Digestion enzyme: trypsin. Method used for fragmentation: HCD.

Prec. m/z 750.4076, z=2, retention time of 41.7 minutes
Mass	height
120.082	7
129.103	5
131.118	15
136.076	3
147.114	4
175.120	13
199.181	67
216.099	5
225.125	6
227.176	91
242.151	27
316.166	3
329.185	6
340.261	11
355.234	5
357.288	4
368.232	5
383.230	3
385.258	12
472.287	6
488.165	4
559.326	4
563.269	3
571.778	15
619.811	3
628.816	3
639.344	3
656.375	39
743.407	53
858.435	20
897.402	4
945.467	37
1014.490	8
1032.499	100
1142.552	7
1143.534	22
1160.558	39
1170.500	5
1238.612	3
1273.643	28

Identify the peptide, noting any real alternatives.
LLLQSSDSPSSPLR 0.99

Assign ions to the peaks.
y1 (175.120); a2 (199.181); internal QS (216.099); b2 (227.176); internal LQ (242.151); internal LQS (329.185); b3 (340.261); internal LLQ (355.234); y3-NH3 (368.232); y3 (385.258); y4 (472.287); y5 (559.326); y11-H2O 2+ (571.778); y12-NH3 2+ (628.816); y6-NH3 (639.344); y6 (656.375); y7 (743.407); y8 (858.435); y9 (945.467); y10-H2O (1014.490); y10 (1032.499); y11-H2O (1142.552); y11-NH3 (1143.534); y11 (1160.558); y12 (1273.643)

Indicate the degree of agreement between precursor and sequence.
m/z (calc) = 750.4068; error = +1.0 ppm.

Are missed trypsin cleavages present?
No site was missed.

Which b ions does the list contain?
b2 and b3.